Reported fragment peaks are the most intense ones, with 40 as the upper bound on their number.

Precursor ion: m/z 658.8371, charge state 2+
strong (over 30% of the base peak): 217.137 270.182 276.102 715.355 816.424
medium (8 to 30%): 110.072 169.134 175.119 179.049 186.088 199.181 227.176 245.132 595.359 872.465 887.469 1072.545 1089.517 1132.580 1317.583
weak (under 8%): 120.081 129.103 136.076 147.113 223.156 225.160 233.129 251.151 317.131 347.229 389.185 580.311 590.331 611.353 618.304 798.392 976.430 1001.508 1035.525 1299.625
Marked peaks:
y1-H2O+ 129.103
y1+ 147.113
a2+ 217.137
b2+ 245.132
int MAN 317.131
y3+ 347.229
y5+ 590.331
y7+ 816.424
y8+ 887.469
y9+ 1001.508
y10+ 1072.545
Proposed peptides:
* IMANAPEGWSLK (0.99)
PTMs: none | Molecular formula: C59H93N15O17S | Precursor error: +0.1 ppm | Source protein: 2,3-bisphosphoglycerate-independent phosphoglycerate mutase (SMACR_03693, A0A8S9A4J1) | Residues: 474-485 | Precursor neutral mass: 1315.660 Da | Cleavage: one end was not made by the enzyme | Order taken from the database: I1-M2, P6-E7, G8-W9, S10-L11

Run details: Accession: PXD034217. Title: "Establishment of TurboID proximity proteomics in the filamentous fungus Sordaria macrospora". The sample was sourced from Sordaria macrospora. The sample: material: mycelium; medium: Sordaria Westergaard's medium with 50 nM biotin and 40 mg/L arginine; time: 4 days growth; treatment: biotin boost 10 µM, 30 min; extract: biotin affinity purification (Strep-Tactin). Protease: trypsin. MS/MS acquired on Q Exactive HF. The software merged each recognised isotope cluster into one peak at charge 1.